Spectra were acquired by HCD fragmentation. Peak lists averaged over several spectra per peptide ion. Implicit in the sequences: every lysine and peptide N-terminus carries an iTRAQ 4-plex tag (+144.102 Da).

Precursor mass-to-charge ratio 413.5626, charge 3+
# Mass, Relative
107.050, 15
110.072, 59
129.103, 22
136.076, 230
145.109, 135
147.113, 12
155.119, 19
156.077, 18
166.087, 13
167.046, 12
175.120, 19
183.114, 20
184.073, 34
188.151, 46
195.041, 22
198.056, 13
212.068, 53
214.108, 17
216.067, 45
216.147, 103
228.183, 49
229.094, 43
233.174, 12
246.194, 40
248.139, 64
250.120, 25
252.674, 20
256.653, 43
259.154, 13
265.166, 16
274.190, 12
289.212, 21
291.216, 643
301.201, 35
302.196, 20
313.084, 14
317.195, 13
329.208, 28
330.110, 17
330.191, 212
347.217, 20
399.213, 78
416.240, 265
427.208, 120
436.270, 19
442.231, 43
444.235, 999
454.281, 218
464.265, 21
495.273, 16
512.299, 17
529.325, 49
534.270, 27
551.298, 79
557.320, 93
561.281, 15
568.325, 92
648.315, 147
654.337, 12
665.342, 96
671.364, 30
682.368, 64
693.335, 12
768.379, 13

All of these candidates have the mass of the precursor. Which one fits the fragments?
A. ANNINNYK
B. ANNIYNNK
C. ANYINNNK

Best fit: A

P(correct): 0.99
Peak annotations: y1 at 291.216; y2 at 454.281; y3 at 568.325; y4 at 682.368; b1 at 216.147; b2 at 330.191; b3 at 444.235; b4 at 557.320; b5 at 671.364; y1-NH3 at 274.190; y2-H2O at 436.270; y3-NH3 at 551.298; y4-NH3 at 665.342; b3-NH3 at 427.208; b5-NH3 at 654.337; b6-NH3 at 768.379; a1 at 188.151; a2 at 302.196; a3 at 416.240; a4 at 529.325; internal NN at 229.094; imm(Y) at 136.076; whole tag at 145.109